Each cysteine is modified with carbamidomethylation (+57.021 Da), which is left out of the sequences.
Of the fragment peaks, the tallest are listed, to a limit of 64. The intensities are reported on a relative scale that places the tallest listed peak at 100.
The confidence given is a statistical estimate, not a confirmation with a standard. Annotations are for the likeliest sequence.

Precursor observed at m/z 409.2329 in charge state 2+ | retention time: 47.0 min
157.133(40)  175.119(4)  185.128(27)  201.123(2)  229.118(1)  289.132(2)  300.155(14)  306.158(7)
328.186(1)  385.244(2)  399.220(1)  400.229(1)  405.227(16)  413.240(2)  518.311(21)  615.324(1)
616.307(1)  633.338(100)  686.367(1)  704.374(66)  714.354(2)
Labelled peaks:
175.12	y1 +R
306.16	y2 +M
405.23	y3 +V
518.31	y4 +L
633.34	y5 +D
704.37	y6 +A
185.13	b2 +LA
300.16	b3 +D
413.24	b4 +L
289.13	y2-NH3
615.32	y5-H2O
616.31	y5-NH3
686.37	y6-H2O
157.13	a2
385.24	a4
400.23	parent-H2O(2+)
201.12	int DL-CO
229.12	int DL
328.19	int DLV
399.22	int ADLV
Sequence: LADLVMR
ID confidence: high
Mods: none; Chemical formula: C35H64N10O10S; Protein: Pre-mRNA-splicing factor cwf5 (cwf5, O59800); Taxon: Schizosaccharomyces pombe; Observed mass: 816.451 Da

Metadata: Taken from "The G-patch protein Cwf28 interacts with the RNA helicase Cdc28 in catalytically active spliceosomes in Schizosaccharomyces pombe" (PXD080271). Sample organism: Schizosaccharomyces pombe. The digestion used trypsin. Acquired on LTQ Orbitrap Elite with HCD.